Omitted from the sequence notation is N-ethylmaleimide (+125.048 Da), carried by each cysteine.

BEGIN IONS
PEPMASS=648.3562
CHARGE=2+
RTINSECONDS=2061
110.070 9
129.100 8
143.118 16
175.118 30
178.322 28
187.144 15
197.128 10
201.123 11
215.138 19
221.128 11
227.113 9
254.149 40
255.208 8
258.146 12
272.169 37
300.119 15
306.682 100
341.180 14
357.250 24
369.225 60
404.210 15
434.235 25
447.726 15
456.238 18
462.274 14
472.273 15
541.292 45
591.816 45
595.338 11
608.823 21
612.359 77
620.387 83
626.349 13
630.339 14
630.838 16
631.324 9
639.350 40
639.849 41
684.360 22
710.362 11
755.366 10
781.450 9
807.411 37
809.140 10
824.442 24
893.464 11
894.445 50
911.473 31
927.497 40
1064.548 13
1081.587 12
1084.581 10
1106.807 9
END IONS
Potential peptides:
  LTGISPDSRPPR, high, 99%
Modified residues: none | Error: -1.2 ppm | Share of listed intensity explained: 64% | Bonds covered: 8 of 11 | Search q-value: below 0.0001 | Peptide ends: one end was not made by the enzyme
Peak annotations: 175.118 [y1]; 272.169 [y2]; 369.225 [y3]; 612.359 [y5]; 824.442 [y7]; 911.473 [y8]; 456.238 [y8^2+]; 1081.587 [y10]; 541.292 [y10^2+]; 591.816 [y11^2+]; 215.138 [b2]; 472.273 [b5]; 684.360 [b7]; 927.497 [b9]; 595.338 [y5-NH3]; 710.362 [y6-NH3]; 807.411 [y7-NH3]; 404.210 [y7-NH3^2+]; 893.464 [y8-H2O]; 894.445 [y8-NH3]; 447.726 [y8-NH3^2+]; 1064.548 [y10-NH3]; 197.128 [b2-H2O]; 254.149 [b3-H2O]; 187.144 [a2]; 639.350 [precursor-H2O^2+]; 639.849 [precursor-NH3^2+]; 201.123 [internal IS]; 258.146 [internal GIS]; 300.119 [internal SPD]

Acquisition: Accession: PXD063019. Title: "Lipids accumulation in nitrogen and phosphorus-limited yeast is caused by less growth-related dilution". Species in the dataset: Yarrowia lipolytica and Rhodotorula toruloides. Sample conditions: strain: IFO0880; material: cells; method: label-free data-dependent acquisition, Orbitrap Fusion Lumos. Digestion protease: trypsin. Precursors were fragmented using HCD.